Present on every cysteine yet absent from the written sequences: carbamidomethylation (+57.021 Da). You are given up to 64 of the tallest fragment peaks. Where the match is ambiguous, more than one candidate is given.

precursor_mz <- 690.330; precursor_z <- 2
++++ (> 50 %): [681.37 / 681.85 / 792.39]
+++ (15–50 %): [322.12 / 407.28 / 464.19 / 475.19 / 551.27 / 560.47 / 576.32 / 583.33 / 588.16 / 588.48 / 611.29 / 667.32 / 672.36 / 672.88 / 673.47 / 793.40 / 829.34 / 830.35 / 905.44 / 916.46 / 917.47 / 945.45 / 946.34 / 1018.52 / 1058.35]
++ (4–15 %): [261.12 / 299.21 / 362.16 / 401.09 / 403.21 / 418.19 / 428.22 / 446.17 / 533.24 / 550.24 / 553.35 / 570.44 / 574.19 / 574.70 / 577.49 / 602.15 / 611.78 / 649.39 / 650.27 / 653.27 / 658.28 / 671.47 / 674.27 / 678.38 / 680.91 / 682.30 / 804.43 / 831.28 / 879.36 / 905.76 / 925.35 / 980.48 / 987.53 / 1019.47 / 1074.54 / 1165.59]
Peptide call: SAFSASPQWAEAK
Certainty: very high, 99%
Elemental formula: C62H90N16O20 | Calculated monoisotopic mass: 1378.6517 Da | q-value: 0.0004 | Organism: Prymnesium parvum
Identified fragments: y4 (418.19), y7 (829.34), y8 (916.46), y9 (987.53), y10 (1074.54), y11++ (611.29), b5 (464.19), b6 (551.27), b5-H2O (446.17), b6-H2O (533.24), b9-NH3 (945.45), precursor-H2O++ (681.37), y7 M+1 (830.35), y8 M+1 (917.47), b9-NH3 M+1 (946.34)

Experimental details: Sample source (organism): Prymnesium parvum. Digestion was done with trypsin. Acquisition: CID on Orbitrap Fusion. Fragment tolerance: 0.5 m/z.